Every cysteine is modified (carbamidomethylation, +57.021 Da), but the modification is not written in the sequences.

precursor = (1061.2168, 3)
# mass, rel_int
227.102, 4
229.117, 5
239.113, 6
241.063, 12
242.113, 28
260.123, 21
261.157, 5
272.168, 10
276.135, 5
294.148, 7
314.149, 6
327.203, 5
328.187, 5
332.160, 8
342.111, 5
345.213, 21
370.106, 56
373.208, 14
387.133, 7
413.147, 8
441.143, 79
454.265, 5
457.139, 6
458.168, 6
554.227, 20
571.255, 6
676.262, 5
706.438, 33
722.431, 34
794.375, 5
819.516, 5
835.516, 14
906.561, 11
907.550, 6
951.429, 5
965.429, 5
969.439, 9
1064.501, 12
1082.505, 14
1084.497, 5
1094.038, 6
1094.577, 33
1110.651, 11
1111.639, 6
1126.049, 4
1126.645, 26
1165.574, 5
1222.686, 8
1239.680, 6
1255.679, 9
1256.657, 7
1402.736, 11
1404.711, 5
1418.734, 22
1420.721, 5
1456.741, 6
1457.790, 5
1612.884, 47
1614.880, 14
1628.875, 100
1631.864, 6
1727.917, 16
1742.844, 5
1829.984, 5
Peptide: TTGIVLDSGDGVTHTVPIYEGYALP(+15.99)HAILR (doubtful, 35%)
Precursor neutral mass: 3180.629 Da
Fragment matches: 722.431 y6, 835.516 y7, 906.561 y8, 1126.645 y10, 1255.679 y11, 1418.734 y12, 1628.875 y14, 260.123 b3, 373.208 b4, 242.113 b3-H2O, 454.265 b5-H2O, 345.213 a4, 328.187 int VLD

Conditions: Sample source (organism): Schistosoma mansoni. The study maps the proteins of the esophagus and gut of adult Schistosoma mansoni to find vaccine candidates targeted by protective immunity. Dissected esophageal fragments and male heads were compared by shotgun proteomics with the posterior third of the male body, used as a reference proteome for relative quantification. Sample details: material: male posterior third (back end); time: adult, 45 days after mouse infection; sex: male. The protease used was trypsin.